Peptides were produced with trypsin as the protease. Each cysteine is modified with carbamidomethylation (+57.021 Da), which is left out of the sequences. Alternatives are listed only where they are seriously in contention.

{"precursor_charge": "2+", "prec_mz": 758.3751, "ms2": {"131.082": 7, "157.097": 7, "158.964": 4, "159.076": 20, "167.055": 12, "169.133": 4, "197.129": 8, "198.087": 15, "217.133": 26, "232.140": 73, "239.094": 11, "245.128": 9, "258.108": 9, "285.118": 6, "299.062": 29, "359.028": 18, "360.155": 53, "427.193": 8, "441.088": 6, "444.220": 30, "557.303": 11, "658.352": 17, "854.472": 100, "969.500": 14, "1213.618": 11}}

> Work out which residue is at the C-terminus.
Arginine, written R.

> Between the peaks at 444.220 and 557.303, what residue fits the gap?
Subtraction gives 113.083, which matches the residue mass of leucine or isoleucine (L/I) (113.084).

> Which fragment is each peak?
| m/z | ion |
|---|---|
| 232.140 | y2 +GR |
| 444.220 | y4 +PD |
| 557.303 | y5 +L |
| 658.352 | y6 +T |
| 854.472 | y8 +PV |
| 969.500 | y9 +D |
| 1213.618 | y11 +PF |
| 159.076 | b2 +AS |
| 427.193 | y4-NH3 |
| 198.087 | b3-H2O |
| 285.118 | b4-H2O |
| 131.082 | a2 |
| 169.133 | int PV-CO |
| 197.129 | int PV |
| 217.133 | int PF-CO |
| 245.128 | int PF |
| 360.155 | int PFD |

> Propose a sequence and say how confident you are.
ASGSPFDPVTLPDGR 99%

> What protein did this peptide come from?
NADP-dependent malic enzyme (Me1, P13697), residues 431 to 445.

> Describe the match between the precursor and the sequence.
Expected m/z 758.3755; deviation -0.6 ppm.

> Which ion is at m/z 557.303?
m/z 557.303 represents y5, namely the last 5 residues (LPDGR), charge 1+.

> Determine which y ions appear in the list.
y2, y4, y5, y6, y8, y9 and y11.